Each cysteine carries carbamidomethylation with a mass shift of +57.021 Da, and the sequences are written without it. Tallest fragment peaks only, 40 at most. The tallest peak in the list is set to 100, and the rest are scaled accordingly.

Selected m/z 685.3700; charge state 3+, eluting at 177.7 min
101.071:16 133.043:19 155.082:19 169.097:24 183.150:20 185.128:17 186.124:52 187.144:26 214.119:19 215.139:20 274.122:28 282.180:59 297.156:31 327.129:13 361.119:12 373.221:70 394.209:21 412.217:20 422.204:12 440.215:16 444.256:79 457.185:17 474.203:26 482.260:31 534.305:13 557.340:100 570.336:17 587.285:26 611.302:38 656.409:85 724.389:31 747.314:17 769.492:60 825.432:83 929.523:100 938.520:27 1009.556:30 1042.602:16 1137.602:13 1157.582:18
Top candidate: [Carbamyl]-PFLERGDGPICLVLAPTR, 90%
Modifications: carbamylation on the N-terminus
Molecular formula: C91H148N26O26S
Calculated monoisotopic mass: 2053.0779 Da
Explained intensity: 54%
Source protein: Probable ATP-dependent RNA helicase DDX5 (DDX5, P17844)
Peak labels: imm. C(cam) = 133.043, GP internal = 155.082, AP internal = 169.097, LA internal = 185.128, y4-NH3^2 = 214.119, IC internal = 274.122, LAP internal = 282.180, GDGP internal = 327.129, y3 = 373.221, y4 = 444.256, y5 = 557.340, y10^2 = 570.336, y6 = 656.409, y7 = 769.492, y8 = 929.523, y9 = 1042.602

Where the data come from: This sample is of Homo sapiens origin. Tandem mass spectra were obtained by HCD.